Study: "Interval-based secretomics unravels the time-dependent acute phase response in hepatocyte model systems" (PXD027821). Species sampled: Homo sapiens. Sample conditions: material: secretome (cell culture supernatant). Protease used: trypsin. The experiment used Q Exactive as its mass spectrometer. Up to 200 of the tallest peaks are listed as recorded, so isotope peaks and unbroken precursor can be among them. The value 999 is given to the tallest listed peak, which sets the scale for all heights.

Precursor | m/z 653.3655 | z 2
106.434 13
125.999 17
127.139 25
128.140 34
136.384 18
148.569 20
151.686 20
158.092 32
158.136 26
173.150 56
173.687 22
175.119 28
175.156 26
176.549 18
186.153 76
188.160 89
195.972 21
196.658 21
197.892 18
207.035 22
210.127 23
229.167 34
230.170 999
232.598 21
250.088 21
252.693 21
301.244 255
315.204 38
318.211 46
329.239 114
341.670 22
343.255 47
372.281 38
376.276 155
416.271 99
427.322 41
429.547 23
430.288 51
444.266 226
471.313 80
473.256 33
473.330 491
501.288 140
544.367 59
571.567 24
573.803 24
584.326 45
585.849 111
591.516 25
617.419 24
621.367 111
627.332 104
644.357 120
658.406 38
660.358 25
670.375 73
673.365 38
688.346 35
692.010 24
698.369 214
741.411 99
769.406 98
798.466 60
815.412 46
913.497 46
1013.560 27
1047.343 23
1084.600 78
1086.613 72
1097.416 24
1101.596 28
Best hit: (tmt)-VDGM(ox)NAPK(tmt) (99%)
PTMs: a TMT 6/10/11-plex tag on the N-terminus, oxidation on M4 and a TMT 6/10/11-plex tag on K8 | Molecular formula: C50[13C]8H98N12[15N]2O17S | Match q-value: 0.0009
Annotated peaks: y1+ = 376.276; y2+ = 473.330; y3+ = 544.367; y4+ = 658.406; b1+ = 329.239; b2+ = 444.266; b3+ = 501.288; y6-CH4SO+ = 798.466; y7-CH4SO+ = 913.497; b4-CH4SO+ = 584.326; b5-CH4SO+ = 698.369; b6-CH4SO+ = 769.406; a1+ = 301.244; a2+ = 416.271; precursor-CH4SO++ = 621.367; precursor-H2O++ = 644.357; whole tag = 230.170; reporter ion = 127.139; reporter ion = 128.140